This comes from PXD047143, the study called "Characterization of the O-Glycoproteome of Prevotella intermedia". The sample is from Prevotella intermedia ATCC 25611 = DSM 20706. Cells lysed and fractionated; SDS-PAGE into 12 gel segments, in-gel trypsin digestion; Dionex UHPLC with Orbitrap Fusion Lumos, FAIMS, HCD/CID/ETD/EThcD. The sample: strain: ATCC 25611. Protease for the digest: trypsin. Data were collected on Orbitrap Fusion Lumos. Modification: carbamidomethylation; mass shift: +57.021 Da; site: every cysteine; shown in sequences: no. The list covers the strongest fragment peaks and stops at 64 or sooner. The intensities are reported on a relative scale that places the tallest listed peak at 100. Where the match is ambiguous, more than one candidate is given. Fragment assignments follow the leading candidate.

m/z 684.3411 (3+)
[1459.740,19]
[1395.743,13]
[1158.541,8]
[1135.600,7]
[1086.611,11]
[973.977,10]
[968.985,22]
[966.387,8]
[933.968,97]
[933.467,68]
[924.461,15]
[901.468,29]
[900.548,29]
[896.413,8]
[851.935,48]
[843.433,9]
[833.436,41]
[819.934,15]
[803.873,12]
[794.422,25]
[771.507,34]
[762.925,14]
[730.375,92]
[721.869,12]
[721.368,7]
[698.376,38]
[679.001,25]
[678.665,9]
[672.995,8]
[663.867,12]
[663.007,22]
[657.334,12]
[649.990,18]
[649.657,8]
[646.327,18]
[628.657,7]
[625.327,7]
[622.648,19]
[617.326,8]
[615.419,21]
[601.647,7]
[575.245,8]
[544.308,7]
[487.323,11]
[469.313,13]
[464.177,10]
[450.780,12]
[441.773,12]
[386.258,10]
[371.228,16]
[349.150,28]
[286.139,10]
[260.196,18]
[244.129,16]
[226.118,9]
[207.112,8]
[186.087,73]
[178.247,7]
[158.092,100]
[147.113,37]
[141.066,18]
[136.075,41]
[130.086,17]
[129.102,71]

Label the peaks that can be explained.
147.113 is y1 +K, 260.196 is y2 +L, 487.323 is y4 +NL, 615.419 is y5 +K, 771.507 is y7 +GV, 386.258 is y7^2, 900.548 is y8 +E, 450.780 is y8^2, 1086.611 is y10 +GE, 617.326 is y11^2 +M(ox), 1459.740 is y13 +PE, 730.375 is y13^2, 794.422 is y14^2 +K, 851.935 is y15^2 +D, 933.467 is y16^2 +Y, 622.648 is y16^3, 968.985 is y17^2 +A, 646.327 is y17^3, 186.087 is b2 +NA, 349.150 is b3 +Y, 464.177 is b4 +D, 896.413 is b16^2, 129.102 is y1-18, 130.086 is y1-17, 469.313 is y4-18, 441.773 is y8-18^2, 1395.743 is y13-64, 698.376 is y13-64^2, 721.368 is y13-18^2, 721.869 is y13-17^2, 819.934 is y15-64^2, 901.468 is y16-64^2, 924.461 is y16-18^2, 575.245 is b5-17, 158.092 is a2, 663.007 is precursor-64^3, 678.665 is precursor-17^3, 244.129 is internal DK, 286.139 is internal EGV, 136.075 is imm Y, 933.968 is y16^2 iso1

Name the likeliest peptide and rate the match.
{"NAYDKPEM(ox)GEEGVKNLLK": 0.99}